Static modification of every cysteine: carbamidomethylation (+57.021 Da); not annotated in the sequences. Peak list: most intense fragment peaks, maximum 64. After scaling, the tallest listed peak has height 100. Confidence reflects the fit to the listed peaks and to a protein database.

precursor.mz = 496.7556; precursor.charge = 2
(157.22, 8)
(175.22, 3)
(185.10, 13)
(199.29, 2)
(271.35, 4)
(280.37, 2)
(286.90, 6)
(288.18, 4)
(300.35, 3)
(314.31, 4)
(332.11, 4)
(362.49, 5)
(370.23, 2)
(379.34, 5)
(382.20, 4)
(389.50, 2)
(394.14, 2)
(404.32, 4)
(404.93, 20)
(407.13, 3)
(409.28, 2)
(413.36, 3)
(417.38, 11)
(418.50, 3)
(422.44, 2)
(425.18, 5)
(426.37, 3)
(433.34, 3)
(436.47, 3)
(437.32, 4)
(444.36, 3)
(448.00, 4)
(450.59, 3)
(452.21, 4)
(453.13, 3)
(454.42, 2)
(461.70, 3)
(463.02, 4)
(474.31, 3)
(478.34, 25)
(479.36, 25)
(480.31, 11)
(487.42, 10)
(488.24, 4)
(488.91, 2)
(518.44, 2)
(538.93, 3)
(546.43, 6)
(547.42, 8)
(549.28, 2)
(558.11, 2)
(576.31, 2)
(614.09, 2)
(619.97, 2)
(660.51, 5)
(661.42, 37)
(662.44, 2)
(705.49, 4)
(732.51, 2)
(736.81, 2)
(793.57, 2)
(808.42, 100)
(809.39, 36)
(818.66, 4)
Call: ALFDEELR (near certain)
Modifications: none
Formula: C44H69N11O15
Calculated monoisotopic mass: 991.4975 Da
Mass error: -0.8 ppm
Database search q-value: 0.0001
Residues whose order the peaks leave open: A1-L2
Fragment assignments: 175.22 y1+; 185.10 b2+; 288.18 y2+; 314.31 b3-H2O+; 404.93 y6++; 417.38 y3+; 418.50 y3+ 13C; 546.43 y4+; 576.31 b5+; 661.42 y5+; 662.44 y5+ 13C; 705.49 b6+; 808.42 y6+; 809.39 y6+ 13C

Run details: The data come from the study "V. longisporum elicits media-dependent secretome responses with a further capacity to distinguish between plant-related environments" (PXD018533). The sample originates from Verticillium longisporum. Sample details: strain: Vl43; material: culture supernatant (exoproteome); medium: simulated xylem medium; time: 4 days in test medium after 4 days pre-culture. Digestion: trypsin. Data were collected with CID fragmentation on LTQ Orbitrap Velos. Expect fragment mass errors of up to 0.5 m/z.